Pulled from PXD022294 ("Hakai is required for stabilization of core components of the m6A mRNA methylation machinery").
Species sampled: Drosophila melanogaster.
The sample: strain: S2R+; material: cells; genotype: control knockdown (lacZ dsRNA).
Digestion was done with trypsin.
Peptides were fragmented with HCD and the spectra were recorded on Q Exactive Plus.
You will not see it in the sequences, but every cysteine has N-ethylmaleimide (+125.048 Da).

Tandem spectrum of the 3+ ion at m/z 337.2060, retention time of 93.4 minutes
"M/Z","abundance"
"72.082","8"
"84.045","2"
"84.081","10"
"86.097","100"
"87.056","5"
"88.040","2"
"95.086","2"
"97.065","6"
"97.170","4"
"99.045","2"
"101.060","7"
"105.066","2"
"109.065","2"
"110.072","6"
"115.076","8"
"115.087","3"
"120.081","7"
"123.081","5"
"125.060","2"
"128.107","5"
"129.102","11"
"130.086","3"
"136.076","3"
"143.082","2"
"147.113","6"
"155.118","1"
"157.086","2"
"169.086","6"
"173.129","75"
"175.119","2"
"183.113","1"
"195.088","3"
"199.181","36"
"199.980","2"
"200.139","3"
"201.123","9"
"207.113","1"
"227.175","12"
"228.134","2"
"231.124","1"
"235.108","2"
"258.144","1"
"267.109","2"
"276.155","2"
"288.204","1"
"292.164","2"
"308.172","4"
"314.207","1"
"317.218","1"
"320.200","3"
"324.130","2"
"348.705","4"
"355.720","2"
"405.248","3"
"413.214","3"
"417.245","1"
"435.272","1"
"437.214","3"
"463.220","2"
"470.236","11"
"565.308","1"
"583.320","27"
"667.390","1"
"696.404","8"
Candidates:
#1 SILLLGHEK | 0.99
Modified residues: none | Precursor mass error: -0.6 ppm | Bonds covered: 7 of 8 | Protein: LP02352p (Dmel\CG18596, Q9VD22) | Location: 1083-1091
Identified fragments:
- imm L/I, 86.097
- a2, 173.129
- internal-IL-CO, 199.181
- y5, 583.320
- internal-IL, 227.175
- y4, 470.236
- y1-H2O, 129.102
- imm K-NH3, 84.081
- b2, 201.123
- y6, 696.404
- imm H, 110.072
- y1, 147.113
- y6^2, 348.705
- internal-LGH, 308.172
- y3, 413.214
- y7^2, 405.248
- internal-LGHE, 437.214
- internal-GH, 195.088
- y1-NH3, 130.086
- y5^2, 292.164
- internal-GHE, 324.130
- y2, 276.155
- imm E-H2O, 84.045
- internal-HE, 267.109
- y5-H2O, 565.308
- y2-H2O, 258.144
- y3^2, 207.113
- b2-H2O, 183.113
- b3, 314.207